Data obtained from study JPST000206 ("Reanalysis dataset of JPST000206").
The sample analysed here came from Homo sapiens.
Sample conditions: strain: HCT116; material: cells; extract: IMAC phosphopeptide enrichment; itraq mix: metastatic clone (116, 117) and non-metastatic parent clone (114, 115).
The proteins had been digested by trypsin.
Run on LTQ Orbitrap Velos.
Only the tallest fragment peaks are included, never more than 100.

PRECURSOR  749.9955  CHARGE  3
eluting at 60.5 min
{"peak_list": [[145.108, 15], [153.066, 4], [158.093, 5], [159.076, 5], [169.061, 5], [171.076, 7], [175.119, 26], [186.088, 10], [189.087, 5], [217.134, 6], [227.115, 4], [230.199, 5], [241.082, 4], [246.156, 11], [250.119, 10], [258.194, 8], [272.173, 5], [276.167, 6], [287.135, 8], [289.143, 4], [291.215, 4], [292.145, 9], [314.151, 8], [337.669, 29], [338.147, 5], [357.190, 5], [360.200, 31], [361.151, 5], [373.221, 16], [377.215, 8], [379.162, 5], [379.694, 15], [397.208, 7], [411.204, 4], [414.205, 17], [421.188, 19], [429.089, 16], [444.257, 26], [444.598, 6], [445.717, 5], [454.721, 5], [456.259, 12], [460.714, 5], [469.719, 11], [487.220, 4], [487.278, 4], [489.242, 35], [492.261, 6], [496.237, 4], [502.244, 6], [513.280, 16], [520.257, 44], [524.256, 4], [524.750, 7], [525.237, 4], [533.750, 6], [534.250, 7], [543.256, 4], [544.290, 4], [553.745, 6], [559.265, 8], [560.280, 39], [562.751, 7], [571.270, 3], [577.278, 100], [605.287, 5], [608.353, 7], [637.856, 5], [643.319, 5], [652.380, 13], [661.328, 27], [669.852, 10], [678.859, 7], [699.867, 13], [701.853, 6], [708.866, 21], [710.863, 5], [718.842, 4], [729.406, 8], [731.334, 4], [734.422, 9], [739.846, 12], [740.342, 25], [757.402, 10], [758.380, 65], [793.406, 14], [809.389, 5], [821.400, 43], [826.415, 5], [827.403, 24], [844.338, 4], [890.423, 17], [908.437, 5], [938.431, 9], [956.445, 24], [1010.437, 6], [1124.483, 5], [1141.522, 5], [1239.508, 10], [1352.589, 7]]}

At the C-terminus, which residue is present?
That is arginine (R).

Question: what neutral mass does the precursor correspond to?
2246.965 Da. Working: subtract the proton mass 1.00728 from the m/z, then multiply by 3.

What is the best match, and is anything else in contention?
[iTRAQ4plex]-M[Oxidation]EVGPFSTGQES[Phospho]PTAENAR
Estimated confidence: very high
Runners-up: none close

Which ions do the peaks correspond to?
145.108 (intact tag), 158.093 (y1-NH3), 159.076 (internal TG), 171.076 (internal ST-H2O), 175.119 (y1), 186.088 (internal GQ), 189.087 (internal ST), 246.156 (y2), 287.135 (internal TGQ), 292.145 (b1), 357.190 (b2-CH4SO), 360.200 (y3), 379.694 (y7^2+), 414.205 (y8-H3PO4^2+), 421.188 (b2), 456.259 (b3-CH4SO), 489.242 (y4), 492.261 (a3), 502.244 (b3-H2O), 513.280 (b4-CH4SO), 520.257 (b3), 543.256 (y5-NH3), 559.265 (b4-H2O), 560.280 (y5), 571.270 (y11-H3PO4^2+), 577.278 (b4), 643.319 (y6-H2O), 661.328 (y6), 757.402 (b6-CH4SO), 758.380 (y7), 793.406 (a6), 821.400 (b6), 827.403 (y8-H3PO4), 890.423 (b7-H2O), 908.437 (b7), 956.445 (y9-H3PO4), 1124.483 (precursor^2+), 1141.522 (y11-H3PO4), 1239.508 (y11)

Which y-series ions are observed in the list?
y1, y2, y3, y4, y5, y6, y7 and y11.

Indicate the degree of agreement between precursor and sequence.
We calculate m/z 749.9952, so the error is +0.4 ppm.

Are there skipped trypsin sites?
Zero missed sites.